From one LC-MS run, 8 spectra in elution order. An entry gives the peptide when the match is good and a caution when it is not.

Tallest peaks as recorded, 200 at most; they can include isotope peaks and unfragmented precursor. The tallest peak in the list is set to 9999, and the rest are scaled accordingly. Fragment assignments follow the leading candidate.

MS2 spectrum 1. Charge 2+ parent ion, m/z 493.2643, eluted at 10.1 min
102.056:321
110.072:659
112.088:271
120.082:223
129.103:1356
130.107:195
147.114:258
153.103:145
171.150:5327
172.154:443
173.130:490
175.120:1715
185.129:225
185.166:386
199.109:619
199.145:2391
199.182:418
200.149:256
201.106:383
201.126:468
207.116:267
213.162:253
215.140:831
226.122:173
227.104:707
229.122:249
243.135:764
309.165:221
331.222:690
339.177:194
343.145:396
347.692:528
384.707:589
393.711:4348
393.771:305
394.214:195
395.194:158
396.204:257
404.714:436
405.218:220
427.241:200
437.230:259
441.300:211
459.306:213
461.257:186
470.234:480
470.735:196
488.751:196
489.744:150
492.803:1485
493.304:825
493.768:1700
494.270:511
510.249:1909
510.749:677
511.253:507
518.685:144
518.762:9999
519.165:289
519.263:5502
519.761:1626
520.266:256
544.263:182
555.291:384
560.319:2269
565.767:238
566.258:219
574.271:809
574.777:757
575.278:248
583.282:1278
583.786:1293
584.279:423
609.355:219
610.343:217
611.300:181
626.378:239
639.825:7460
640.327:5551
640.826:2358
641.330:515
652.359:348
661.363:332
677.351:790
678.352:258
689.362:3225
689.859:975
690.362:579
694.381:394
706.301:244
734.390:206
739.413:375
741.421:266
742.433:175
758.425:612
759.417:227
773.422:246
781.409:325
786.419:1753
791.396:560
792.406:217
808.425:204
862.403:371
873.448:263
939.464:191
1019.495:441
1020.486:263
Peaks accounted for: no ion series assigned
Possible peptides: none found

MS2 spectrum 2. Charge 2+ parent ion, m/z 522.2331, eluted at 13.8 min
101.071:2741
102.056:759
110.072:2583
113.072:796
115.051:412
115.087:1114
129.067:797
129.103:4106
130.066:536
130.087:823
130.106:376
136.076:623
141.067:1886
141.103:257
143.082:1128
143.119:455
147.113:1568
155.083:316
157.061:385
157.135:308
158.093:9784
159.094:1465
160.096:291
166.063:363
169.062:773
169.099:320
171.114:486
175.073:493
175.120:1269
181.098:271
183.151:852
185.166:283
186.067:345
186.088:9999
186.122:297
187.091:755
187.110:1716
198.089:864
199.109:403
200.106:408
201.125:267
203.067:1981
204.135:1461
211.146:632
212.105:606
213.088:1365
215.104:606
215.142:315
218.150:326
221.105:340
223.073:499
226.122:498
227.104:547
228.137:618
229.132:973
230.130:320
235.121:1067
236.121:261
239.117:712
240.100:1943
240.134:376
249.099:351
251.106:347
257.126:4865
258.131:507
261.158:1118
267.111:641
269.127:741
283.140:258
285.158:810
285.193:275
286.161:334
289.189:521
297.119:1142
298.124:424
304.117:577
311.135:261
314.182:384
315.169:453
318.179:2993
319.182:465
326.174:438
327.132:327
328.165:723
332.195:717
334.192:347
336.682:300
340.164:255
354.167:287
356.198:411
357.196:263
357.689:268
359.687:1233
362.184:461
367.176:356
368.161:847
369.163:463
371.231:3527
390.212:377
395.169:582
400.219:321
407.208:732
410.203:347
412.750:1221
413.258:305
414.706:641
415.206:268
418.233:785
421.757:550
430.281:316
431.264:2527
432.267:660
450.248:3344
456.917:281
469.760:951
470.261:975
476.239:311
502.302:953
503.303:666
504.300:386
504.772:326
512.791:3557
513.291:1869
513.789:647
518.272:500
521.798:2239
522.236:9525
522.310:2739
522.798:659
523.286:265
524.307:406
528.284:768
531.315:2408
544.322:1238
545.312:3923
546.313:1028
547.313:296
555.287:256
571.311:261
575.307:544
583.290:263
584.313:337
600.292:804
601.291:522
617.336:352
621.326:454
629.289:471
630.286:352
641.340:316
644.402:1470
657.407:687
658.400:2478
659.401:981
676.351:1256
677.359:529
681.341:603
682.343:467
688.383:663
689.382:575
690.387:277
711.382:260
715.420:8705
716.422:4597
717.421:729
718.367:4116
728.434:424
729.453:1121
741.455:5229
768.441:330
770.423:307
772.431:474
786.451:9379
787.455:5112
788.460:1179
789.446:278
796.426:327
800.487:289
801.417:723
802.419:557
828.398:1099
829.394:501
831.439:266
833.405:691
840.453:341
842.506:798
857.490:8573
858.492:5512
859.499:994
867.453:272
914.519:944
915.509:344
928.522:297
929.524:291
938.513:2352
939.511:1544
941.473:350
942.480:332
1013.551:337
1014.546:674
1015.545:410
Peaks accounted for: no ion series assigned
Possible peptides: unknown
A peptide near this m/z would explain some peaks: NAAAGLNLGGGK [z=2] - 147.113 = y1+ | 186.088 = b2+ | 204.135 = y2+ | 257.126 = b3+ | 261.158 = y3+ | 318.179 = y4+ | 431.264 = y5+ | 786.451 = y9+ | 928.522 = y11+

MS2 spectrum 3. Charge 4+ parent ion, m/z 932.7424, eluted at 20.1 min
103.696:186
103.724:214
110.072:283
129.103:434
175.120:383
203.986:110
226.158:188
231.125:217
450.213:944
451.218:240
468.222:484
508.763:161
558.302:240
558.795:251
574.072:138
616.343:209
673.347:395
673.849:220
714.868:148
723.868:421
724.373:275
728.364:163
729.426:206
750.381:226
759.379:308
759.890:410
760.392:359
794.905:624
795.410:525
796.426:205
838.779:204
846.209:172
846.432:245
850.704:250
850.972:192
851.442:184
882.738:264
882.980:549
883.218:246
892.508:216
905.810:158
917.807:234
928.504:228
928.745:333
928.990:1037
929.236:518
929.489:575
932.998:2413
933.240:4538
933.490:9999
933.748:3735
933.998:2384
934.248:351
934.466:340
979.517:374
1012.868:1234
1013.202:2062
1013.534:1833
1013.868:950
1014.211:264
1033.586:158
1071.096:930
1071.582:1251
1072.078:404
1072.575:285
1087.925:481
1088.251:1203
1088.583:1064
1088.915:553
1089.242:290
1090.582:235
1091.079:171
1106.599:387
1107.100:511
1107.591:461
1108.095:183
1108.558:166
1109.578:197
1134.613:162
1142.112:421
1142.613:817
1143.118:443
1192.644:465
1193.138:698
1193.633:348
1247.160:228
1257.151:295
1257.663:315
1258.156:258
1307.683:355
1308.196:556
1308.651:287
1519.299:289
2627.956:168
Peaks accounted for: no ion series assigned
Possible peptides: not identified

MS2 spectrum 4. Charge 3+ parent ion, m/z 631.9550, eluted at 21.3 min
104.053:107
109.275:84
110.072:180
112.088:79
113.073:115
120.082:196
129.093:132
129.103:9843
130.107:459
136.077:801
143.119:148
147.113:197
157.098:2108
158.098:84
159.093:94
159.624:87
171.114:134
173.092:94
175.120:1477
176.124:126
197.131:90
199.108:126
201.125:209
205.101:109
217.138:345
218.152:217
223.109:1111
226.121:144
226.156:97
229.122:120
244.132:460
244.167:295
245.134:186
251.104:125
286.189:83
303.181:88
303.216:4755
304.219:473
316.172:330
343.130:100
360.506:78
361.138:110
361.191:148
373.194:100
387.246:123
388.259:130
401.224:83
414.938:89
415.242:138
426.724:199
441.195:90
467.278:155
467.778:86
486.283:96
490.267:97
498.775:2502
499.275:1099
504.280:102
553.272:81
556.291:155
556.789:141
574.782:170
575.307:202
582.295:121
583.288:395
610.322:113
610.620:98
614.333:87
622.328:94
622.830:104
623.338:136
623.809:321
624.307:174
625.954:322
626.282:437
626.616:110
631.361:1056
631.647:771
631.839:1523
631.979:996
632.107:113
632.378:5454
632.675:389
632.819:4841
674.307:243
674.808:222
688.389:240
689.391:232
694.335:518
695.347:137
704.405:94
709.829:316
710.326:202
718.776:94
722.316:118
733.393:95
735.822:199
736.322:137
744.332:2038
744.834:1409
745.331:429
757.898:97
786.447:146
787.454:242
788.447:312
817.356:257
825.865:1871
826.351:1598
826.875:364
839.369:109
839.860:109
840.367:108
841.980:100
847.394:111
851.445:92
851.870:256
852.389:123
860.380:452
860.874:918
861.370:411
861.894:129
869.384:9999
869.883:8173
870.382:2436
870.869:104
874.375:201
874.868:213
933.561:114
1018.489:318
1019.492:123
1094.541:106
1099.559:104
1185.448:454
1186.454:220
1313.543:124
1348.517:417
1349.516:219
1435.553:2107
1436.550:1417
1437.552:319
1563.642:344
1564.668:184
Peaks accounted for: no ion series assigned
Possible peptides: unidentified

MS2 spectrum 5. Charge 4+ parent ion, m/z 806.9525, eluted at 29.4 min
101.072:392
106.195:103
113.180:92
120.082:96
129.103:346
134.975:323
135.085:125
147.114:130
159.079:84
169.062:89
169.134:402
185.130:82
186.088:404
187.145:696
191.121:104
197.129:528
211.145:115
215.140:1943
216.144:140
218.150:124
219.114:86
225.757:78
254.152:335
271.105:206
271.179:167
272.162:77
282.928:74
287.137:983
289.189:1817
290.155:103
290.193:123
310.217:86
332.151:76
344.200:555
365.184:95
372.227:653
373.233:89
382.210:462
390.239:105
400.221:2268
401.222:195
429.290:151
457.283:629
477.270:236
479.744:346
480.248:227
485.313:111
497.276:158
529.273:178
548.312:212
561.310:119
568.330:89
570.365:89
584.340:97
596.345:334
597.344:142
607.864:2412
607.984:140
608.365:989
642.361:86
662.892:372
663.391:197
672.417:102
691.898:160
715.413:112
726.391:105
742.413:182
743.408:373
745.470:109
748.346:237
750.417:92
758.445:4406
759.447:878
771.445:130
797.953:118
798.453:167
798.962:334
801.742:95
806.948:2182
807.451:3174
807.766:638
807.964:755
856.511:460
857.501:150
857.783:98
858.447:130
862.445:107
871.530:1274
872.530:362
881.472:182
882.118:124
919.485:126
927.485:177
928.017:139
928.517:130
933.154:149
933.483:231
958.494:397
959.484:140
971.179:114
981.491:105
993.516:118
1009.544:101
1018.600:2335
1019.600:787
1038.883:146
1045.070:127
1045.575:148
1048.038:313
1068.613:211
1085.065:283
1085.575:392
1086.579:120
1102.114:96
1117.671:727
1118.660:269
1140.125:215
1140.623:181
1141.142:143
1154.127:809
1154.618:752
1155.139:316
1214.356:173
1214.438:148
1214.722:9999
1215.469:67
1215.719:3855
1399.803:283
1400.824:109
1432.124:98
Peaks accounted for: no ion series assigned
Possible peptides: unknown
A peptide near this m/z would explain some peaks: LTGQPVFIPLASTAAK [z=2] - 147.114 = y1+ | 215.140 = b2+ | 218.150 = y2+ | 272.162 = b3+ | 289.189 = y3+ | 400.221 = b4+ | 477.270 = y5+ | 743.408 = b7+ | 758.445 = y8+ | 871.530 = y9+ | 1018.600 = y10+ | 1214.722 = y12+ | 1399.803 = y14+

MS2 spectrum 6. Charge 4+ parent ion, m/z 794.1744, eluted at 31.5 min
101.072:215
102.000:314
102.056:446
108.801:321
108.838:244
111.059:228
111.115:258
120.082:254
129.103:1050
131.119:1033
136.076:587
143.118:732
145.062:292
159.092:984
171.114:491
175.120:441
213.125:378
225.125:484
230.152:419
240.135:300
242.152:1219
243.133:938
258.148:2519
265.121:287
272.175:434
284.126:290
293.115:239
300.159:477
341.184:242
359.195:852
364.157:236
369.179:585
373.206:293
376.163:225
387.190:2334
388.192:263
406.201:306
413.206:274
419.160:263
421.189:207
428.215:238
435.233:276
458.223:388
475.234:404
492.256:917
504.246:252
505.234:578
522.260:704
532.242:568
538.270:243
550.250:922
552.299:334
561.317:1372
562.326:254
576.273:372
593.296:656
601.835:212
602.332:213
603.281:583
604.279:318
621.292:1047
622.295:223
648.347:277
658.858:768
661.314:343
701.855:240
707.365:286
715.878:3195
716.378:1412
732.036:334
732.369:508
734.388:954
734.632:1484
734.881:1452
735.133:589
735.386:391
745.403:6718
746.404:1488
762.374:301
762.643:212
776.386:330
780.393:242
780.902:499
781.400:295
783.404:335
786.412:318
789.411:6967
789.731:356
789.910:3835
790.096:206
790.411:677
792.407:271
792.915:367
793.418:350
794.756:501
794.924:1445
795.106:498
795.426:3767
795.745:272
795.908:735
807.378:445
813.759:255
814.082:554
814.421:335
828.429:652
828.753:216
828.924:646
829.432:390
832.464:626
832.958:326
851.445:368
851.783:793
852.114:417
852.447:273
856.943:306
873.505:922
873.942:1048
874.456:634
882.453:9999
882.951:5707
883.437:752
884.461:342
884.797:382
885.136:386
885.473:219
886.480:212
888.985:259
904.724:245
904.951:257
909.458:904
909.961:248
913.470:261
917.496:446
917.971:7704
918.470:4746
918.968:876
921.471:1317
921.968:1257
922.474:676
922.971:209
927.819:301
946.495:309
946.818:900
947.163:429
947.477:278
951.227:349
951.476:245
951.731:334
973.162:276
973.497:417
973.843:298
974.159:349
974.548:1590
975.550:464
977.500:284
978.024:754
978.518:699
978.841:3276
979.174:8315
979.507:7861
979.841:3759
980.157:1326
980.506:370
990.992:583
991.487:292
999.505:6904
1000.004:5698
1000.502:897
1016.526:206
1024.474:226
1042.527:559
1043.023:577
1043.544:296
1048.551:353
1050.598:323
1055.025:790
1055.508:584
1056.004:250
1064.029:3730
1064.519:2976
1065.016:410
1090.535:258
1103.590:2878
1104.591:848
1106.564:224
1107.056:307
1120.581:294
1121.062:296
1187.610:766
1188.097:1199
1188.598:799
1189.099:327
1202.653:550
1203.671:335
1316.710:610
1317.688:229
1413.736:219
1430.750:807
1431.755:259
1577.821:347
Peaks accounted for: no ion series assigned
Possible peptides: not identified

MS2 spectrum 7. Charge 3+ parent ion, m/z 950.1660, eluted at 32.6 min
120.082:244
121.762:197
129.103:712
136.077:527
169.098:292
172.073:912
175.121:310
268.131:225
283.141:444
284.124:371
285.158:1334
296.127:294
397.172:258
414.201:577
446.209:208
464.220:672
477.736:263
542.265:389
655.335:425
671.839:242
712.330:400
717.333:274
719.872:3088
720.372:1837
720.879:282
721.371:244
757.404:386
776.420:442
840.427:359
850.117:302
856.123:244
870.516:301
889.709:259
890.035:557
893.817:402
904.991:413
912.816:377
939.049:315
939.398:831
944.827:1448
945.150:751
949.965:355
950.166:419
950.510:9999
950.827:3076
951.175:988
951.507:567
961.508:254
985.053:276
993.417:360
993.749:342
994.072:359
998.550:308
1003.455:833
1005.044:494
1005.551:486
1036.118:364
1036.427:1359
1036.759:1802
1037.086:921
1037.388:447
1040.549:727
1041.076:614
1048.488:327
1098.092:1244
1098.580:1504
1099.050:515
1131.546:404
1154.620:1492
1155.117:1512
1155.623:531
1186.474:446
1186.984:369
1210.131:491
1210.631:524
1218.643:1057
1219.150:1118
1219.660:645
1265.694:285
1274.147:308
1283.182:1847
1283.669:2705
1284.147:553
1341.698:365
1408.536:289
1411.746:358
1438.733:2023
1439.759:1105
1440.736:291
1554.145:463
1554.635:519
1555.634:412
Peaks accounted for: no ion series assigned
Possible peptides: unidentified
A peptide near this m/z would explain some peaks: NGLEQLDASLEKLPPLKYQGEYSTR [z=3] - 172.073 = b2+ | 285.158 = b3+ | 414.201 = b4+ | 712.330 = y6+ | 1003.455 = y8+ | 1131.546 = y9+ | 1411.746 = b13+ | 1438.733 = y12+

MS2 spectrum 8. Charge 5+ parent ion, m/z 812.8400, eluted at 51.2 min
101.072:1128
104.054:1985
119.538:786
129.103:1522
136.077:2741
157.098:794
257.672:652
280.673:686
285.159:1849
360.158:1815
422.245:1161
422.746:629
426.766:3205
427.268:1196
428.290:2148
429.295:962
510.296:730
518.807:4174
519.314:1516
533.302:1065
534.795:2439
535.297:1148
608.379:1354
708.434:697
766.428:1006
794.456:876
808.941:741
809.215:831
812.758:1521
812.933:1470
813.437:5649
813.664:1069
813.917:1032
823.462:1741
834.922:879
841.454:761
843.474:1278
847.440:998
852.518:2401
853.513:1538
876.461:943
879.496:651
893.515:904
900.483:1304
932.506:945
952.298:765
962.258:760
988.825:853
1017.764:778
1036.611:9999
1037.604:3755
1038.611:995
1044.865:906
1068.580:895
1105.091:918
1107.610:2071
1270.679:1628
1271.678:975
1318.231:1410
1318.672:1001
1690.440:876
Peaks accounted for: no ion series assigned
Possible peptides: not identified
A peptide near this m/z would explain some peaks: GVQPLLDAVVDYMPSPLDVPAIK [z=3] - 157.098 = b2+ | 428.290 = y4+ | 608.379 = b6+ | 852.518 = y8+ | 893.515 = b9+ | 1036.611 = y10+ | 1107.610 = b11+

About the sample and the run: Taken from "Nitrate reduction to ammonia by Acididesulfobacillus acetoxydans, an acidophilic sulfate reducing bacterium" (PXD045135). Sample: Acididesulfobacillus acetoxydans. Recorded for this sample: strain: DSM 29876; material: cells; medium: anoxic basal medium with glycerol and yeast extract; time: mid-exponential phase; treatment: nitrate as electron acceptor (20 mM nitrate). The digesting enzyme was trypsin. Acquisition: HCD on Orbitrap Exploris 480.